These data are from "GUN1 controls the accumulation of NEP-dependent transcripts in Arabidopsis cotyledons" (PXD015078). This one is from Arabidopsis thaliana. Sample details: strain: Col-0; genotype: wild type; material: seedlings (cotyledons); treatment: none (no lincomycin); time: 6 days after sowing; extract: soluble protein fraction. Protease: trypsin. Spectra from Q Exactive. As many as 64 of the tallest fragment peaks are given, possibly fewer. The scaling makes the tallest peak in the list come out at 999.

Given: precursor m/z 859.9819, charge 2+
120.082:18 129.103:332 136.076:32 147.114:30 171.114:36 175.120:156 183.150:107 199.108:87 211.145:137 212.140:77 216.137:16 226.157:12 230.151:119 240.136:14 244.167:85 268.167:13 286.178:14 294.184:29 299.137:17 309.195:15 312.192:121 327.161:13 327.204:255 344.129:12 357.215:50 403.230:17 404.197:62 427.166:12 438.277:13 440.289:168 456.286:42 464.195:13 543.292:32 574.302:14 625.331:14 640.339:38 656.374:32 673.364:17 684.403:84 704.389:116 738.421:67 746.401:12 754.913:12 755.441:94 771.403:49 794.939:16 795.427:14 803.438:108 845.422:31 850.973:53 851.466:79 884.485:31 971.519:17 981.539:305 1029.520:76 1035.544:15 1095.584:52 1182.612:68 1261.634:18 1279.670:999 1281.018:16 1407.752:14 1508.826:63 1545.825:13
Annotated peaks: 171.114 = PT-CO internal, 175.120 = y1, 183.150 = a2, 199.108 = PT internal, 211.145 = b2, 212.140 = TK-H2O internal, 226.157 = KP internal, 230.151 = TK internal, 240.136 = APA internal, 294.184 = b3-H2O, 299.137 = PSN internal, 309.195 = PTK-H2O internal, 312.192 = b3, 327.204 = PTK internal, 403.230 = y3, 440.289 = b4, 625.331 = PTKPSN internal, 640.339 = y12 2+, 684.403 = y6, 704.389 = y13 2+, 738.421 = b7, 746.401 = y14-NH3 2+, 754.913 = y14 2+, 755.441 = y7, 803.438 = y15 2+, 850.973 = p-H2O 2+, 851.466 = p-NH3 2+, 884.485 = y8, 981.539 = y9, 1035.544 = b10, 1095.584 = y10, 1182.612 = y11, 1261.634 = y12-H2O, 1279.670 = y12, 1407.752 = y13, 1508.826 = y14
Peptide call: LPTKPSNPEAPALLDR - secure, 99%
Modified residues: none
Molecular formula: C76H127N21O24
Error: +7.5 ppm
Share of listed intensity explained: 77%
Bonds covered: 12 of 15
Protein match: Indole glucosinolate O-methyltransferase 5 (IGMT5, Q9SRD4)
Residues: 68-83
Neutral mass: 1717.949 Da